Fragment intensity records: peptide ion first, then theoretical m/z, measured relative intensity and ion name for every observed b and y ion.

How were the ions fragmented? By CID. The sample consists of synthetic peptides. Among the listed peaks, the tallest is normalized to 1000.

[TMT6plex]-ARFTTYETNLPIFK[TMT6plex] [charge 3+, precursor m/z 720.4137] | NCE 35
(367.244,70) y4^2
(376.276,80) y1
(423.786,10) y5^2
(485.271,10) b6^2
(523.344,220) y2
(549.793,50) b7^2
(600.317,70) b8^2
(636.428,80) y3
(657.338,1000) b9^2
(705.424,40) b4
(713.880,50) b10^2
(733.481,620) y4
(762.406,50) b11^2
(818.948,80) b12^2
(846.565,30) y5
(892.483,40) b13^2
(969.536,20) b6
(1061.656,10) y7
(1098.578,20) b7
(1199.626,10) b8
(1313.669,40) b9
(1426.753,60) b10

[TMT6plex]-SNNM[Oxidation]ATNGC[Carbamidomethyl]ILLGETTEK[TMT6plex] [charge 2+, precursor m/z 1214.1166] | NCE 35
(376.276,206) y1
(431.245,59) b2
(505.318,118) y2
(545.288,147) b3
(606.366,147) y3
(692.323,59) b4
(707.414,323) y4
(763.361,88) b5
(836.456,118) y5
(864.408,88) b6
(893.478,1000) y6
(978.451,147) b7
(1006.562,529) y7
(1035.473,59) b8
(1119.646,471) y8
(1195.503,88) b9
(1232.730,118) y9
(1308.587,177) b10
(1392.761,59) y10
(1421.672,177) b11
(1449.782,235) y11
(1534.755,265) b12
(1563.825,177) y12
(1591.777,29) b13
(1664.873,118) y13
(1720.820,118) b14
(1735.910,118) y14

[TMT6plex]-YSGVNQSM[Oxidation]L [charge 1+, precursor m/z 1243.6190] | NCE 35
(393.234,100) b1
(480.266,150) b2
(537.287,210) b3
(608.271,240) y5
(636.355,550) b4
(707.339,10) y6
(750.398,470) b5
(764.361,20) y7
(851.393,170) y8
(878.457,1000) b6
(965.489,870) b7
(1112.524,530) b8

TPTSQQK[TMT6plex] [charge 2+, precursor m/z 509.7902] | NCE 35
(199.108,216) b2
(300.155,162) b3
(360.216,81) y4^2
(376.276,1000) y1
(387.187,189) b4
(410.740,378) y5^2
(459.266,648) y6^2
(504.334,729) y2
(515.246,54) b5
(632.393,676) y3
(643.305,243) b6
(719.425,729) y4
(820.473,406) y5

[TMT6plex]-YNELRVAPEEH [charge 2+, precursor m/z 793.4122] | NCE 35
(285.119,20) y2
(393.234,40) b1
(414.162,10) y3
(453.256,30) b5^2
(475.756,10) y8^2
(502.790,20) b6^2
(507.276,60) b2
(511.215,180) y4
(538.309,70) b7^2
(582.252,60) y5
(586.835,40) b8^2
(597.299,10) y10^2
(636.319,340) b3
(651.356,480) b9^2
(681.320,30) y6
(715.878,1000) b10^2
(749.403,80) b4
(837.421,30) y7
(905.504,70) b5
(950.505,250) y8
(1004.573,50) b6
(1075.610,300) b7
(1079.548,30) y9
(1193.591,70) y10
(1301.705,70) b9
(1430.748,190) b10

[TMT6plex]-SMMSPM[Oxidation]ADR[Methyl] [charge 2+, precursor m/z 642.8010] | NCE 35
(189.135,370) y1
(304.162,40) y2
(310.147,10) y5^2
(317.202,170) b1
(375.199,40) y3
(448.243,190) b2
(484.704,10) y8^2
(522.234,30) y4
(579.283,590) b3
(619.287,220) y5
(666.315,560) b4
(706.319,190) y6
(763.368,30) b5
(837.359,160) y7
(910.403,70) b6
(968.400,250) y8
(981.440,130) b7
(1096.467,1000) b8

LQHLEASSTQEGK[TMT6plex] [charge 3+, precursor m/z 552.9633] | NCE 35
(242.150,14) b2
(281.674,14) y3^2
(345.703,135) y4^2
(376.276,149) y1
(379.209,27) b3
(396.227,81) y5^2
(433.297,1000) y2
(439.743,95) y6^2
(483.259,108) y7^2
(484.246,135) b9^2
(492.293,95) b4
(518.777,54) y8^2
(562.340,595) y3
(583.299,68) y9^2
(612.796,973) b11^2
(621.336,68) b5
(639.841,14) y10^2
(641.307,135) b12^2
(690.398,108) y4
(692.373,108) b6
(708.370,41) y11^2
(779.405,122) b7
(866.437,68) b8
(967.484,54) b9
(1095.543,41) b10

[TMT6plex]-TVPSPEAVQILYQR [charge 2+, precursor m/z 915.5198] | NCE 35
(303.178,40) y2
(331.218,170) b1
(430.286,320) b2
(466.241,20) y3
(527.339,10) b3
(579.325,30) y4
(614.371,80) b4
(692.409,30) y5
(700.880,20) y12^2
(750.414,20) y13^2
(820.468,40) y6
(840.466,80) b6
(919.536,20) y7
(990.573,90) y8
(1010.572,50) b8
(1119.616,10) y9
(1138.631,40) b9
(1216.668,130) y10
(1251.715,40) b10
(1303.700,50) y11
(1364.799,50) b11
(1400.753,1000) y12
(1499.822,100) y13
(1527.862,20) b12
(1655.921,50) b13

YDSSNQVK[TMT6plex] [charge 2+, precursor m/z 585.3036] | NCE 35
(279.098,20) b2
(366.130,10) b3
(376.276,250) y1
(402.742,10) y5^2
(446.258,60) y6^2
(475.344,100) y2
(503.772,60) y7^2
(567.205,1000) b5
(603.403,70) y3
(695.263,40) b6
(717.446,30) y4
(794.332,50) b7
(804.478,30) y5
(891.510,20) y6